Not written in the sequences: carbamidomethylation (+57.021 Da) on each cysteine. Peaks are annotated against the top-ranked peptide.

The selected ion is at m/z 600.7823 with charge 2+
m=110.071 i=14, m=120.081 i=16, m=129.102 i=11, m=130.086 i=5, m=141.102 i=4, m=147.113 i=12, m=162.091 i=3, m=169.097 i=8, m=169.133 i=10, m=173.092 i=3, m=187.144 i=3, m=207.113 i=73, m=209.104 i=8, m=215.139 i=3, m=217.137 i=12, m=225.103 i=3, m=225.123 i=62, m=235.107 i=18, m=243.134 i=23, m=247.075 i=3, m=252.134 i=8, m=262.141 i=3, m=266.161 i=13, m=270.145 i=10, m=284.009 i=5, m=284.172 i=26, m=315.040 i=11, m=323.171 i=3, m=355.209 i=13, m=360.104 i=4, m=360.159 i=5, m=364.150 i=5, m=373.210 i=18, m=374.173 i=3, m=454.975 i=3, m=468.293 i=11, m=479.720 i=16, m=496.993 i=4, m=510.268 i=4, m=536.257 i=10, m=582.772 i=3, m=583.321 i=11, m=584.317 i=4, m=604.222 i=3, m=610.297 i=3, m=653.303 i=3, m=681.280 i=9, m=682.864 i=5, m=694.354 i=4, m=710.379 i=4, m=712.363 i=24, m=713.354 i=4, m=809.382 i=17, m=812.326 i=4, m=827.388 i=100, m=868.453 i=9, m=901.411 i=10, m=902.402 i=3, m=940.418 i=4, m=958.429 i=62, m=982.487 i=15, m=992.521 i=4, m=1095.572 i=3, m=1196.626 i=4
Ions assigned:
mz,ion
147.113,y1 +K
284.172,y2 +H
355.209,y3 +A
468.293,y4 +I
583.321,y5 +D
712.363,y6 +E
827.388,y7 +D
958.429,y8 +M
479.720,y8^2+
536.257,y9^2+ +L
243.134,b2 +[Acetyl]-SL
374.173,b3 +M
129.102,y1-H2O
130.086,y1-NH3
266.161,y2-H2O
694.354,y6-H2O
809.382,y7-H2O
940.418,y8-H2O
225.123,b2-H2O
215.139,a2
209.104,internal-AH
247.075,internal-MD
360.104,internal-DED
360.159,internal-LMD
110.071,imm(H)
Likeliest peptide: [Acetyl]-SLMDEDIAHK (almost certain, 99%)
Modified residues: acetylation on the N-terminus
Molecular formula: C50H81N13O19S
Error: +0.7 ppm
Intensity explained: 59%
Bond coverage: 9 of 9
Protein's organism: Homo sapiens
Measured neutral mass: 1199.550 Da
Order taken from the database: none

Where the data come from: Origin (species): Homo sapiens. Ions fragmented via HCD.